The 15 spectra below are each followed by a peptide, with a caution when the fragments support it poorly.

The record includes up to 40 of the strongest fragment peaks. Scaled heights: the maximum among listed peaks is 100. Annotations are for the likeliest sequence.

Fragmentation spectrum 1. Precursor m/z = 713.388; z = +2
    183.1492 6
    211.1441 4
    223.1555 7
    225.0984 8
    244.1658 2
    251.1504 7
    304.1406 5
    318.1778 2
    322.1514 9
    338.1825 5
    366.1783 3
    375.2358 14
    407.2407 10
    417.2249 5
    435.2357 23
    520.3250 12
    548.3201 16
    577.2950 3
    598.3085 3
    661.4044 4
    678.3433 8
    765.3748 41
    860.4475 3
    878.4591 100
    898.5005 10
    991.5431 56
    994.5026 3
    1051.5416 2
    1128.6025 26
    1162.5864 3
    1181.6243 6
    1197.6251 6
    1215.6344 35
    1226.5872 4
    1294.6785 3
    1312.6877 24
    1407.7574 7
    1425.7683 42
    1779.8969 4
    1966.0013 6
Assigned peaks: 375.2358 -> y3+; 577.2950 -> y5+; 678.3433 -> y6+; 765.3748 -> y7+; 878.4591 -> y8+; 991.5431 -> y9+; 1128.6025 -> y10+; 1215.6344 -> y11+; 1312.6877 -> y12+; 211.1441 -> b2+; 435.2357 -> b4+; 548.3201 -> b5+; 661.4044 -> b6+; 1051.5416 -> b10+; 860.4475 -> y8-H2O+; 1197.6251 -> y11-H2O+; 1294.6785 -> y12-H2O+; 417.2249 -> b4-H2O+; 183.1492 -> a2+; 407.2407 -> a4+; 520.3250 -> a5+; 1425.7683 -> prec+; 223.1555 -> internal HI-CO; 225.0984 -> internal SH; 251.1504 -> internal HI; 304.1406 -> internal PSH-H2O; 322.1514 -> internal PSH; 338.1825 -> internal SHI
Peptide: LPSHIISTSDVTR - 99%
Observed mass: 1424.761 Da

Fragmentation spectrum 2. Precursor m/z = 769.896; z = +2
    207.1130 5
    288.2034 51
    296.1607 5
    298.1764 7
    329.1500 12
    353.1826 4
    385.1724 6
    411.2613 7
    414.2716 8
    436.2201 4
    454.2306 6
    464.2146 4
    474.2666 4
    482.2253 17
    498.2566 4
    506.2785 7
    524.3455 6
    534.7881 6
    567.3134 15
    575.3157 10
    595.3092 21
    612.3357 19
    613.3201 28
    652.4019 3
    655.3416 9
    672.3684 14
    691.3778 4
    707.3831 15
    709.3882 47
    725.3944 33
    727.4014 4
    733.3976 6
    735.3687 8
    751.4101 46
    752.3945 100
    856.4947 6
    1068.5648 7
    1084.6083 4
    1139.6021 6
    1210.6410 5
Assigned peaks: 329.1500 -> y2+; 298.1764 -> b3+; 411.2613 -> b4+; 524.3455 -> b5+; 652.4019 -> b6+; 1068.5648 -> b11+; 1139.6021 -> b12+; 1210.6410 -> b13+
Peptide: SPIILQTSNGGAAYF - 90%
Source protein: Fructose-bisphosphate aldolase (FBA1, P14540)
Protein positions: 56-70
Organism: Saccharomyces cerevisiae
Observed mass: 1537.777 Da

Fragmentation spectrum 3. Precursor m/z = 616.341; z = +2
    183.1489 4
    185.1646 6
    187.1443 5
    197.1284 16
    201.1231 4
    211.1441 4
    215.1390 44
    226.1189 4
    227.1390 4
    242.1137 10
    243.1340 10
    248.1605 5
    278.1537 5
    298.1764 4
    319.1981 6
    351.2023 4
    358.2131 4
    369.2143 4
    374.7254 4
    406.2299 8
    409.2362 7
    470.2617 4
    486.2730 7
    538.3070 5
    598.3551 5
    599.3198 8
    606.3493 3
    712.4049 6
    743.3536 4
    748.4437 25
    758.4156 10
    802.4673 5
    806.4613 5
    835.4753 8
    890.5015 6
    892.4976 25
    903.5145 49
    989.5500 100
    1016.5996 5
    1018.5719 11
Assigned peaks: 278.1537 -> y2+; 538.3070 -> y4+; 748.4437 -> y6+; 374.7254 -> y6++; 835.4753 -> y7+; 892.4976 -> y8+; 989.5500 -> y9+; 243.1340 -> b2+; 409.2362 -> y7-H2O++; 486.2730 -> y9-H2O++; 215.1390 -> a2+; 183.1489 -> internal IP-CO; 211.1441 -> internal IP; 242.1137 -> internal PGS; 298.1764 -> internal SPI; 358.2131 -> internal PIF; 599.3198 -> internal PGSPIF
Peptide: EIPGSPIFIMK - 99%
Source protein: Acetyl-CoA carboxylase (ACC1, Q00955)
Protein positions: 281-291
Organism: Saccharomyces cerevisiae
Observed mass: 1230.667 Da

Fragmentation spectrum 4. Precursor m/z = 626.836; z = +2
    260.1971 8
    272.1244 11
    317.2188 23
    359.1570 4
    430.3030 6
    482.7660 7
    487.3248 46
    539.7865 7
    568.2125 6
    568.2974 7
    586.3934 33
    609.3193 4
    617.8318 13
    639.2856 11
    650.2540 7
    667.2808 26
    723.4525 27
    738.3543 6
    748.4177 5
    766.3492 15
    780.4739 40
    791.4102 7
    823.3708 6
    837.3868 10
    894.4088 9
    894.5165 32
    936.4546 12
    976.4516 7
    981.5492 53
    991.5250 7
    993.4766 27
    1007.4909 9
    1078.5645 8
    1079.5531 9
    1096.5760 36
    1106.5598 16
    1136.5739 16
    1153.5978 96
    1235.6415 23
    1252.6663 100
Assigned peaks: 260.1971 -> y2+; 317.2188 -> y3+; 430.3030 -> y4+; 487.3248 -> y5+; 586.3934 -> y6+; 723.4525 -> y7+; 780.4739 -> y8+; 894.5165 -> y9+; 981.5492 -> y10+; 1096.5760 -> y11+; 1153.5978 -> y12+; 272.1244 -> b3+; 359.1570 -> b4+; 667.2808 -> b7+; 766.3492 -> b8+; 823.3708 -> b9+; 936.4546 -> b10+; 993.4766 -> b11+; 1106.5598 -> b12+; 482.7660 -> y10-NH3++; 1078.5645 -> y11-H2O+; 1079.5531 -> y11-NH3+; 539.7865 -> y11-H2O++; 1136.5739 -> y12-NH3+; 568.2974 -> y12-H2O++; 650.2540 -> b7-NH3+; 976.4516 -> b11-NH3+; 639.2856 -> a7+; 738.3543 -> a8+; 617.8318 -> prec-H2O++; 1252.6663 -> prec+
Peptide: VGDSNGHVGLGIK - 99%
Source protein: Small ribosomal subunit protein uS5 (RPS2, P25443)
Protein positions: 104-116
Organism: Saccharomyces cerevisiae
Observed mass: 1251.657 Da

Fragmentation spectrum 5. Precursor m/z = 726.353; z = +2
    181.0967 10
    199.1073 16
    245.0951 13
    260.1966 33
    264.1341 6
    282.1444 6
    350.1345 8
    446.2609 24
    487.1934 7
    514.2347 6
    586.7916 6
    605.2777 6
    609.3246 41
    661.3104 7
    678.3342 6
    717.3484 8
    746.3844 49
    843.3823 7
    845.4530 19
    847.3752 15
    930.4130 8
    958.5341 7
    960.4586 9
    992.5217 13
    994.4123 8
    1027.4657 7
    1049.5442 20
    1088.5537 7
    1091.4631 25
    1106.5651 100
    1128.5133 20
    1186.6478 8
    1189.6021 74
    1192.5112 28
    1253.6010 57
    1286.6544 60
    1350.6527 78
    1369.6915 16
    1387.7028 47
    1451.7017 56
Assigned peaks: 260.1966 -> y2+; 446.2609 -> y4+; 609.3246 -> y5+; 746.3844 -> y6+; 845.4530 -> y7+; 992.5217 -> y8+; 1049.5442 -> y9+; 1106.5651 -> y10+; 1253.6010 -> y11+; 1350.6527 -> y12+; 199.1073 -> b2+; 843.3823 -> b8+; 1192.5112 -> b11+; 1088.5537 -> y10-H2O+; 1189.6021 -> y11-CH4SO+; 1286.6544 -> y12-CH4SO+; 181.0967 -> b2-H2O+; 282.1444 -> b3-CH4SO+; 1128.5133 -> b11-CH4SO+; 717.3484 -> prec-H2O++; 1451.7017 -> prec+; 245.0951 -> internal PM[Oxidation]; 350.1345 -> internal YGE; 487.1934 -> internal HYGE; 605.2777 -> internal PM[Oxidation]GGFV
Peptide: TPM[Oxidation]GGFVHYGEIK - 99%
Source protein: Large ribosomal subunit protein uL3 (RPL3, P14126)
Protein positions: 306-318
Organism: Saccharomyces cerevisiae
Observed mass: 1450.691 Da

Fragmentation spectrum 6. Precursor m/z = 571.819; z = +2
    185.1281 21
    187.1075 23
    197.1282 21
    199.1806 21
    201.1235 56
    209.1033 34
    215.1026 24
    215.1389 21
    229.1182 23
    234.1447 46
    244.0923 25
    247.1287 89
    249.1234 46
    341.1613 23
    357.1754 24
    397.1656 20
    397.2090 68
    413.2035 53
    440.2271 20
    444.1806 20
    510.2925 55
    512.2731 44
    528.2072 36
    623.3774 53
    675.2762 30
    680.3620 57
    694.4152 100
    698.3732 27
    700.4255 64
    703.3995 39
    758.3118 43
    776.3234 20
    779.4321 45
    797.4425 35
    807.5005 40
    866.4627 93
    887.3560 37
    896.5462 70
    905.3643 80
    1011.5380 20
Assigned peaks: 247.1287 -> y2+; 197.1282 -> b2+; 512.2731 -> b5+; 698.3732 -> b7+; 797.4425 -> b8+; 1011.5380 -> b10+; 229.1182 -> y2-H2O+; 680.3620 -> b7-H2O+; 779.4321 -> b8-H2O+; 413.2035 -> internal PTVD
Peptide: VPTVDVSVVDL - 99%
Observed mass: 1141.623 Da

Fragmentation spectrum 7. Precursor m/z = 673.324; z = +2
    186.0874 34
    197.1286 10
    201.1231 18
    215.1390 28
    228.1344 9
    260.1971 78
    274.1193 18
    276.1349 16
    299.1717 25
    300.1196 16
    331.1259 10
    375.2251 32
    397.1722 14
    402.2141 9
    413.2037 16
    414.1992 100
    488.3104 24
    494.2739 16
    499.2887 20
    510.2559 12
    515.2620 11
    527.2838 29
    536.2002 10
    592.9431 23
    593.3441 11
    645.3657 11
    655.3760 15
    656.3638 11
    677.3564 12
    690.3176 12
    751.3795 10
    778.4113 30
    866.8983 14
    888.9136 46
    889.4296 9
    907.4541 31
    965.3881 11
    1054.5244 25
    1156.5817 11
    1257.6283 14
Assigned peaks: 677.3564 -> y6+; 778.4113 -> y7+; 907.4541 -> y8+; 1054.5244 -> y9+; 201.1231 -> y2-NH3+; 402.2141 -> y3-H2O+; 889.4296 -> y8-H2O+; 274.1193 -> b3-H2O+
Peptide: GSFFETLSGW[Oxidation]AK - 35%
Observed mass: 1344.633 Da

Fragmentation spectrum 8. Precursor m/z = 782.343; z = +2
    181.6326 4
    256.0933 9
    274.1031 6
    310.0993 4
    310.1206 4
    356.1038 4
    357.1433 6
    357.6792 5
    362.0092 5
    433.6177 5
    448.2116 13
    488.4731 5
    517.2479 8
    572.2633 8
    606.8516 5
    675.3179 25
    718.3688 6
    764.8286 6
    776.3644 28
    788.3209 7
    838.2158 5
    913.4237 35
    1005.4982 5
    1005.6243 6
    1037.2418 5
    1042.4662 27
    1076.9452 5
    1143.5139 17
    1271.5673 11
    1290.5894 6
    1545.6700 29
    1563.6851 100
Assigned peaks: 517.2479 -> y4+; 675.3179 -> y6+; 776.3644 -> y7+; 913.4237 -> y8+; 1042.4662 -> y9+; 1143.5139 -> y10+; 572.2633 -> y10++; 1290.5894 -> y11+; 274.1031 -> b3+; 788.3209 -> b7+; 448.2116 -> y8-H2O++; 256.0933 -> b3-H2O+; 1563.6851 -> prec+
Peptide: GSEFTEHTSANNNR - 99%
Source protein: Single-stranded DNA-binding protein RIM1, mitochondrial (RIM1, P32445)
Protein positions: 29-42
Organism: Saccharomyces cerevisiae
Observed mass: 1562.671 Da

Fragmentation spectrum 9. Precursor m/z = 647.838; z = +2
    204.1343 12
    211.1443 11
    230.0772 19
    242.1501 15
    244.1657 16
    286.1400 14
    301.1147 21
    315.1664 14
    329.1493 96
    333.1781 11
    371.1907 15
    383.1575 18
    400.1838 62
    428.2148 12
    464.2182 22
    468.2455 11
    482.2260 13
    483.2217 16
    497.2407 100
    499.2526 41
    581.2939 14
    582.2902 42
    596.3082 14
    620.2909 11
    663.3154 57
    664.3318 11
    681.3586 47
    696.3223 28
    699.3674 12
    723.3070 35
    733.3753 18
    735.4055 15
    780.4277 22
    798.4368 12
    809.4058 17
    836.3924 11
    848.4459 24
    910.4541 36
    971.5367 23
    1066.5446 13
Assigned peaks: 497.2407 -> y4+; 596.3082 -> y5+; 329.1493 -> b3+; 400.1838 -> b4+; 499.2526 -> b5+; 699.3674 -> b7+; 798.4368 -> b8+; 383.1575 -> b4-NH3+; 482.2260 -> b5-NH3+; 581.2939 -> b6-NH3+; 681.3586 -> b7-H2O+; 780.4277 -> b8-H2O+; 230.0772 -> internal ND; 286.1400 -> internal DAV; 301.1147 -> internal NDA
Peptide: VNDAVVTVPAYF - 90%
Observed mass: 1293.661 Da

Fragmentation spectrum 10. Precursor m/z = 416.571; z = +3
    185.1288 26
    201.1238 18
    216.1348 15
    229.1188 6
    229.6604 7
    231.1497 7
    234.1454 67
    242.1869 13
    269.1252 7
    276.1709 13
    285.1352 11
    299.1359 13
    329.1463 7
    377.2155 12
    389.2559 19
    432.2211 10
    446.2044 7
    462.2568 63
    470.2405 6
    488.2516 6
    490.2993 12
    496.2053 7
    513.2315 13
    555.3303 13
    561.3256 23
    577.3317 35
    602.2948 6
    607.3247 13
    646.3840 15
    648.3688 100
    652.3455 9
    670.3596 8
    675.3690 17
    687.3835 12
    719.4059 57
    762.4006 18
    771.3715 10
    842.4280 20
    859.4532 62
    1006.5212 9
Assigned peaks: 234.1454 -> y2+; 462.2568 -> y4+; 561.3256 -> y5+; 675.3690 -> y6+; 762.4006 -> y7+; 859.4532 -> y8+; 1006.5212 -> y9+; 242.1869 -> b2+; 389.2559 -> b3+; 687.3835 -> b6+; 216.1348 -> y2-H2O+; 842.4280 -> y8-NH3+; 555.3303 -> b5-H2O+; 670.3596 -> b6-NH3+; 201.1238 -> internal IS; 229.1188 -> internal DI; 276.1709 -> internal KF; 299.1359 -> internal PSN; 329.1463 -> internal NVD; 446.2044 -> internal FPSN; 513.2315 -> internal PSNVD
Peptide: IKFPSNVDISK - 99%
Source protein: DNA-directed RNA polymerase I subunit RPA34 (RPA34, P47006)
Protein positions: 56-66
Organism: Saccharomyces cerevisiae
Observed mass: 1246.691 Da

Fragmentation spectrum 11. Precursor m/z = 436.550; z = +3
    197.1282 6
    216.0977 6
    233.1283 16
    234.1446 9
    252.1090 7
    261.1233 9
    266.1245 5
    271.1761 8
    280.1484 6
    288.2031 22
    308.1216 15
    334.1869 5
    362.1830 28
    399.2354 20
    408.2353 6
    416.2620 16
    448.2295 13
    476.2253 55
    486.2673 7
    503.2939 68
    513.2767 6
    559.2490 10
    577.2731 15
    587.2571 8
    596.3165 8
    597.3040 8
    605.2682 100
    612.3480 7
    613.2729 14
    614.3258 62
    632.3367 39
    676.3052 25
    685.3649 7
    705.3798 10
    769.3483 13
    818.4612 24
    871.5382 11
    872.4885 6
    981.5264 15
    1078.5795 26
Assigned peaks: 288.2031 -> y2+; 416.2620 -> y3+; 503.2939 -> y4+; 632.3367 -> y5+; 362.1830 -> b3+; 476.2253 -> b4+; 605.2682 -> b5+; 676.3052 -> b6+; 271.1761 -> y2-NH3+; 399.2354 -> y3-NH3+; 486.2673 -> y4-NH3+; 614.3258 -> y5-H2O+; 685.3649 -> y6-H2O+; 587.2571 -> b5-H2O+; 197.1282 -> a2+; 334.1869 -> a3+; 448.2295 -> a4+; 577.2731 -> a5+; 216.0977 -> internal SQ; 252.1090 -> internal HN
Peptide: [Glu->pyro-Glu]-EIHNEAESQLR - 70%
Observed mass: 1306.628 Da

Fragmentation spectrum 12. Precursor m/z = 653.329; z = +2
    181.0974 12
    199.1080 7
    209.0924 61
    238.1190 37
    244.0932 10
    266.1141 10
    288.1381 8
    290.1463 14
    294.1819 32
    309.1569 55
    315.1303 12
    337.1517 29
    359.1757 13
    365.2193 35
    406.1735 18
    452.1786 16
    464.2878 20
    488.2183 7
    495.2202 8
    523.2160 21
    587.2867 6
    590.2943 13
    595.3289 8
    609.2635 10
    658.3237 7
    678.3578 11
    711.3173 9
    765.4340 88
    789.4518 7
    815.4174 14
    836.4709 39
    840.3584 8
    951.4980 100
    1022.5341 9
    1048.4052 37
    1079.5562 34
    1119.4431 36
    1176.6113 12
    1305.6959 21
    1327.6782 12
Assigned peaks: 294.1819 -> y2+; 365.2193 -> y3+; 464.2878 -> y4+; 595.3289 -> y5+; 765.4340 -> y7+; 836.4709 -> y8+; 951.4980 -> y9+; 1022.5341 -> y10+; 1079.5562 -> y11+; 1176.6113 -> y12+; 209.0924 -> b2-H2O+; 266.1141 -> b3-H2O+; 337.1517 -> b4-H2O+; 452.1786 -> b5-H2O+; 523.2160 -> b6-H2O+; 199.1080 -> a2+; 244.0932 -> internal GAN[Deamidated]; 288.1381 -> internal GMV; 315.1303 -> internal GAN[Deamidated]A; 359.1757 -> internal GMVA
Peptide: EPGAN[Deamidated]AIGMVAFK - 99%
Source protein: Acetyl-CoA carboxylase (ACC1, Q00955)
Protein positions: 1556-1568
Organism: Saccharomyces cerevisiae
Observed mass: 1304.643 Da

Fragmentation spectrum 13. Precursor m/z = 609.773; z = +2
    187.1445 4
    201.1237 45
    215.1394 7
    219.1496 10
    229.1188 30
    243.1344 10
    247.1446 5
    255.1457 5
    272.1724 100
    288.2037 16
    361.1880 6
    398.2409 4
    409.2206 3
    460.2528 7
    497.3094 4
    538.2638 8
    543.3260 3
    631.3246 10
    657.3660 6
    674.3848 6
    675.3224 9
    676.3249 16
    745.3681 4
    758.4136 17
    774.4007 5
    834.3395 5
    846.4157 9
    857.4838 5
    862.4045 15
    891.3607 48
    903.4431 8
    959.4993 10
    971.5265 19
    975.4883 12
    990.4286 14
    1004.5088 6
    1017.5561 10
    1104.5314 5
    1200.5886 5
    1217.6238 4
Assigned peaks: 272.1724 -> y2+; 834.3395 -> y6+; 891.3607 -> y7+; 990.4286 -> y8+; 229.1188 -> b2+; 255.1457 -> y2-NH3+; 201.1237 -> a2+
Peptide: DLVGNW[Dioxidation]DDPR - 35%
Observed mass: 1217.531 Da

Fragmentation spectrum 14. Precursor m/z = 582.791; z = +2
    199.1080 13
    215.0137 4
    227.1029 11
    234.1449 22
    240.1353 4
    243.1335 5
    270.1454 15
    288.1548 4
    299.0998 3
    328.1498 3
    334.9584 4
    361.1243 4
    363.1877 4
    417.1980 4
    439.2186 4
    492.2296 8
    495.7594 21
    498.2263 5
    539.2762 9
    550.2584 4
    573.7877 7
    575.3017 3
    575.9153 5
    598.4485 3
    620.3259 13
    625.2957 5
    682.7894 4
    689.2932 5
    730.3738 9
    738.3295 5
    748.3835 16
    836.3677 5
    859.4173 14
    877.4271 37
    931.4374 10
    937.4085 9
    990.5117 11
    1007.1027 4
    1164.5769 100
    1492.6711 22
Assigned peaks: 234.1449 -> y2+; 363.1877 -> y3+; 492.2296 -> y4+; 620.3259 -> y5+; 748.3835 -> y6+; 877.4271 -> y7+; 439.2186 -> y7++; 990.5117 -> y8+; 495.7594 -> y8++; 539.2762 -> y9++; 288.1548 -> b3+; 417.1980 -> b4+; 931.4374 -> b8+; 730.3738 -> y6-H2O+; 859.4173 -> y7-H2O+; 270.1454 -> b3-H2O+; 573.7877 -> prec-H2O++; 1164.5769 -> prec+; 243.1335 -> internal IE
Peptide: SSIEQKEESK - 99%
Observed mass: 1163.567 Da

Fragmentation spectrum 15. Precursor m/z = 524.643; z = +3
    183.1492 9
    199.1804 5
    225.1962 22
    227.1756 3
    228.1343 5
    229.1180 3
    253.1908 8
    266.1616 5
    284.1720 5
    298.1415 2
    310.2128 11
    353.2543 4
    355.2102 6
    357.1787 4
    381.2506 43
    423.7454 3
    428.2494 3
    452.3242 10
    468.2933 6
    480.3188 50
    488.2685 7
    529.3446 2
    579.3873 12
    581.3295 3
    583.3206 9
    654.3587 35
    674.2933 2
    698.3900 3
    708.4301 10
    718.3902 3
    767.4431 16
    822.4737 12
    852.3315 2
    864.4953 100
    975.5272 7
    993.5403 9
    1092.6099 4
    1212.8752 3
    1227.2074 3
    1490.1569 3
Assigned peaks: 284.1720 -> y2+; 355.2102 -> y3+; 468.2933 -> y4+; 583.3206 -> y5+; 654.3587 -> y6+; 767.4431 -> y7+; 864.4953 -> y8+; 993.5403 -> y9+; 1092.6099 -> y10+; 253.1908 -> b2+; 310.2128 -> b3+; 381.2506 -> b4+; 480.3188 -> b5+; 579.3873 -> b6+; 708.4301 -> b7+; 266.1616 -> y2-H2O+; 423.7454 -> y8-H2O++; 975.5272 -> y9-H2O+; 488.2685 -> y9-H2O++; 225.1962 -> a2+; 353.2543 -> a4+; 452.3242 -> a5+; 228.1343 -> internal GAV; 229.1180 -> internal VE; 581.3295 -> internal PLADIA
Peptide: [Delta:H(2)C(2)]-LLGAVVEPLADIAHK - 90%
Source protein: Acetyl-CoA carboxylase (ACC1, Q00955)
Protein positions: 899-913
Organism: Saccharomyces cerevisiae
Observed mass: 1570.907 Da

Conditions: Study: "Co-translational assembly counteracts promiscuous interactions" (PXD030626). The sample material stems from Saccharomyces cerevisiae. Proteins were cut into peptides with trypsin. Instrument | Orbitrap Fusion Lumos. Fragment m/z values are singly charged equivalents where a charge could be assigned, and as recorded otherwise.